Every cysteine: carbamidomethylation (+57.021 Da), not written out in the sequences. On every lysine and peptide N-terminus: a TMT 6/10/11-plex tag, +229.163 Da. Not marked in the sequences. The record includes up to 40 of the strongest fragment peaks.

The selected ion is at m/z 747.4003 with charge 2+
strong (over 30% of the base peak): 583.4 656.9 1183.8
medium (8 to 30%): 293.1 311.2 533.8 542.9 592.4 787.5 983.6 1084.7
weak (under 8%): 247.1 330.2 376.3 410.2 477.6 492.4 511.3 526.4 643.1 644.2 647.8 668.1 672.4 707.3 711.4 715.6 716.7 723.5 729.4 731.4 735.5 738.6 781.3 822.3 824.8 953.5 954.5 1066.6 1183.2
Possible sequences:
- LTVEDPVTVEY 99%
Mods: only the fixed ones
Molecular formula: C65[13C]4H109N12[15N]O23
Theoretical neutral mass: 1492.7864 Da
Precursor error: -0.2 ppm
Explained intensity: 43%
Backbone bonds with an ion: 5 of 10
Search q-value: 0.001
Observed mass: 1492.786 Da
Peptide ends: one end was not made by the enzyme
Order not shown by the fragments: L1-E4, P6-V7, E10-Y11
Labelled peaks: {"293.1": "y2-H2O", "311.2": "y2", "410.2": "y3", "511.3": "y4", "526.4": "b3-NH3", "592.4": "y5-H2O or b9(2+)", "672.4": "b4", "707.3": "y6", "738.6": "prec-H2O(2+)", "787.5": "b5", "822.3": "y7", "983.6": "b7", "1066.6": "b8-H2O", "1084.7": "b8", "1183.8": "b9"}

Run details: The material is from Homo sapiens. Conditions of this sample: run type: fraction series; strain: Jurkat; material: cells; health: T-cell acute lymphoblastic leukemia cell line; time: 4 hours; tmt channels: vehicle (DMSO) x3, ALV1 1 µM, ALV2 1 µM; fraction: 22. Proteolytic enzyme: trypsin. Spectra were recorded on Orbitrap Fusion Lumos using CID fragmentation. Low-resolution MS/MS; allow 0.5 m/z on fragment masses.